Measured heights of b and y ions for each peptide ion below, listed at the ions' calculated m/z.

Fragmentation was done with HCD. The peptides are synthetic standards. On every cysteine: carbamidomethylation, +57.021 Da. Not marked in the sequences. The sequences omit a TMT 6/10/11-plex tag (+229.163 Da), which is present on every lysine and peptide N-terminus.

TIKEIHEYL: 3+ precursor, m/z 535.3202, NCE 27
- 132.102 | 8 y1
- 295.165 | 42 y2
- 401.284 | 3 b3++
- 424.208 | 8 y3
- 465.805 | 47 b4++
- 522.347 | 74 b5++
- 561.267 | 8 y4
- 590.876 | 100 b6++
- 655.398 | 92 b7++
- 674.351 | 5 y5
- 736.929 | 3 b8++

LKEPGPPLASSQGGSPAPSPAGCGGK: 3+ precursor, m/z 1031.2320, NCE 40
- 343.254 | 21 b1
- 350.760 | 8 b2++
- 354.189 | 3 y5++
- 376.276 | 30 y1
- 415.281 | 48 b3++
- 433.297 | 26 y2
- 438.234 | 44 y7++
- 463.807 | 11 b4++
- 481.750 | 5 y8++
- 490.319 | 69 y3
- 492.318 | 69 b5++
- 530.276 | 11 y9++
- 540.845 | 50 b6++
- 589.371 | 20 b7++
- 614.321 | 3 y11++
- 645.913 | 41 b8++
- 650.349 | 34 y4
- 681.431 | 28 b9++
- 700.512 | 47 b2
- 707.371 | 91 y5
- 724.948 | 13 b10++
- 768.464 | 8 b11++
- 778.408 | 33 y6
- 829.555 | 85 b3
- 832.493 | 2 b12++
- 861.004 | 4 b13++
- 875.461 | 100 y7
- 889.514 | 7 b14++
- 926.608 | 11 b4
- 933.030 | 4 b15++
- 962.493 | 28 y8
- 983.629 | 40 b5
- 1059.545 | 64 y9
- 1080.682 | 3 b6
- 1130.583 | 12 y10
- 1227.635 | 20 y11
- 1361.856 | 8 b9
- 1428.710 | 3 y14
- 1448.888 | 5 b10
- 1721.000 | 2 b13

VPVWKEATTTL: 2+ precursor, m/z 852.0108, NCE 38
- 233.150 | 4 y2
- 329.239 | 100 b1
- 426.291 | 4 b2
- 525.360 | 7 b3
- 534.852 | 6 b5++
- 599.373 | 13 b6++
- 634.892 | 11 b7++
- 685.416 | 14 b8++
- 687.895 | 2 y10++
- 711.439 | 5 b4
- 735.940 | 10 b9++
- 786.464 | 5 b10++
- 992.583 | 7 y7
- 1178.662 | 10 y8
- 1277.730 | 3 y9
- 1374.783 | 41 y10

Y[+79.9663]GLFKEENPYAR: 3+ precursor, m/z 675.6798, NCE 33
- 175.119 | 71 y1
- 246.156 | 9 y2
- 473.200 | 11 b1
- 506.272 | 29 y4
- 530.221 | 3 b2
- 574.320 | 33 b5++
- 618.333 | 20 y8++
- 620.315 | 33 y5
- 638.841 | 38 b6++
- 691.867 | 20 y9++
- 703.362 | 60 b7++
- 748.409 | 3 y10++
- 749.358 | 19 y6
- 760.384 | 100 b8++
- 776.920 | 12 y11++
- 790.374 | 7 b4
- 808.910 | 3 b9++
- 878.400 | 8 y7
- 890.442 | 23 b10++
- 925.960 | 46 b11++

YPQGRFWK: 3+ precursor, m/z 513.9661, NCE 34
- 281.681 | 4 y2++
- 355.215 | 4 y3++
- 376.276 | 53 y1
- 393.234 | 67 b1
- 416.237 | 41 b5++
- 433.266 | 2 y4++
- 461.777 | 3 y5++
- 489.772 | 6 b6++
- 490.286 | 9 b2
- 525.806 | 2 y6++
- 562.355 | 50 y2
- 574.332 | 100 y7++
- 582.811 | 6 b7++
- 618.345 | 16 b3
- 675.366 | 7 b4
- 709.423 | 31 y3
- 1147.657 | 1 y7

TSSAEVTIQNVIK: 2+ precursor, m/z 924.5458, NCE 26
- 331.218 | 19 b1
- 376.276 | 100 y1
- 418.250 | 10 b2
- 489.360 | 38 y2
- 505.282 | 9 b3
- 576.319 | 16 b4
- 588.428 | 13 y3
- 702.471 | 24 y4
- 705.362 | 35 b5
- 804.430 | 36 b6
- 830.530 | 27 y5
- 905.478 | 30 b7
- 943.614 | 12 y6
- 1018.562 | 23 b8
- 1044.661 | 31 y7
- 1143.730 | 20 y8
- 1146.620 | 20 b9
- 1260.663 | 15 b10
- 1272.772 | 11 y9
- 1343.810 | 9 y10
- 1359.732 | 24 b11
- 1430.842 | 8 y11
- 1472.816 | 31 b12
- 1517.874 | 13 y12

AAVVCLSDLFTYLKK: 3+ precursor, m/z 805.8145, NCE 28
- 301.207 | 30 b1
- 367.270 | 10 y2++
- 372.244 | 40 b2
- 376.276 | 40 y1
- 423.812 | 10 y3++
- 471.313 | 60 b3
- 505.344 | 30 y4++
- 555.868 | 30 y5++
- 570.381 | 50 b4
- 629.402 | 30 y6++
- 685.944 | 100 y7++
- 730.412 | 30 b5
- 733.534 | 40 y2
- 743.458 | 10 y8++
- 786.974 | 20 y9++
- 843.496 | 40 b6
- 846.618 | 30 y3
- 923.531 | 40 y11++
- 930.528 | 10 b7
- 973.065 | 50 y12++
- 1009.681 | 30 y4
- 1020.584 | 30 b14++
- 1022.599 | 30 y13++
- 1045.555 | 80 b8
- 1058.118 | 30 y14++
- 1110.729 | 40 y5
- 1158.639 | 20 b9
- 1257.797 | 30 y6

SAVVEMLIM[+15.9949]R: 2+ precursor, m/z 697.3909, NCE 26
- 175.119 | 72 y1
- 317.202 | 43 b1
- 388.239 | 35 b2
- 487.308 | 49 b3
- 586.376 | 40 b4
- 679.363 | 64 y5
- 715.419 | 100 b5
- 808.406 | 10 y6
- 846.459 | 46 b6
- 907.474 | 29 y7
- 959.543 | 73 b7
- 1006.542 | 25 y8
- 1072.627 | 47 b8
- 1077.579 | 15 y9
- 1219.663 | 28 b9